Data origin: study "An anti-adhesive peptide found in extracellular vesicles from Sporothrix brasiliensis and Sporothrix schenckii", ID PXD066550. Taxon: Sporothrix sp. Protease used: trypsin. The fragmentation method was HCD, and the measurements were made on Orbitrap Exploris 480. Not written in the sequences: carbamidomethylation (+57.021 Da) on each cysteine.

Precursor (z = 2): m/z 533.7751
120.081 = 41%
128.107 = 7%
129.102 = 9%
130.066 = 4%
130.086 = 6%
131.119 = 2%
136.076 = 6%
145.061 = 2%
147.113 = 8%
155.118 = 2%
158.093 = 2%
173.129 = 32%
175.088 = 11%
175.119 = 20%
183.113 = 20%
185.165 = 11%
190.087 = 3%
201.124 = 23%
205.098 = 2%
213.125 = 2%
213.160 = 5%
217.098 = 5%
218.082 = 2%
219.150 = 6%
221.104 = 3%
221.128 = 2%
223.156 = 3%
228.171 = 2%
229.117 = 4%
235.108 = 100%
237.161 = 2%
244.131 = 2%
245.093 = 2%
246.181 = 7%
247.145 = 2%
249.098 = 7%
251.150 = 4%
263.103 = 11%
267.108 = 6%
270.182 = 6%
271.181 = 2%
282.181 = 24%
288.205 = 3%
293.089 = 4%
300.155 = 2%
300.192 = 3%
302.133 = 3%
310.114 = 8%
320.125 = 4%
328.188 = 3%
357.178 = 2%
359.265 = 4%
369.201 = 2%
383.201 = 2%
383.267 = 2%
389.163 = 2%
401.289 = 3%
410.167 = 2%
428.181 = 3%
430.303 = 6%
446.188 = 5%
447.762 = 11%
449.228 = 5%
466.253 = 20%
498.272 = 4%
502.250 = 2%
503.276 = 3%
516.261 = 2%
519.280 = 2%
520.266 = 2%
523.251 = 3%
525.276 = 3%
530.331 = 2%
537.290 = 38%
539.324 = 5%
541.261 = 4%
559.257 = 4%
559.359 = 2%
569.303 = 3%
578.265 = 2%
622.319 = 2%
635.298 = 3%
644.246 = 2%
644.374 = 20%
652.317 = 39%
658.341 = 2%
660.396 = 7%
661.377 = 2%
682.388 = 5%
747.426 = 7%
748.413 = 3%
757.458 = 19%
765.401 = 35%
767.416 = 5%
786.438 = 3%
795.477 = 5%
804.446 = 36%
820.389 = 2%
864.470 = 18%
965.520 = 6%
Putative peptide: DFGSTEALVK (0.99)
Modifications: none
Chemical formula: C47H75N11O17
Calculated monoisotopic mass: 1065.5342 Da
Mass error: +1.3 ppm
Intensity explained: 31%
Cleavages seen: 7 of 9
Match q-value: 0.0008
Precursor neutral mass: 1065.536 Da
Order not fixed by the main ion series: D1-F2, T5-E6
Interpreted peaks: 147.113 (y1) | 246.181 (y2) | 359.265 (y3) | 430.303 (y4) | 660.396 (y6) | 747.426 (y7) | 804.446 (y8) | 263.103 (b2) | 320.125 (b3) | 129.102 (y1-H2O) | 130.086 (y1-NH3) | 228.171 (y2-H2O) | 786.438 (y8-H2O) | 245.093 (b2-H2O) | 235.108 (a2) | 302.133 (int(TEA)) | 120.081 (Imm-F)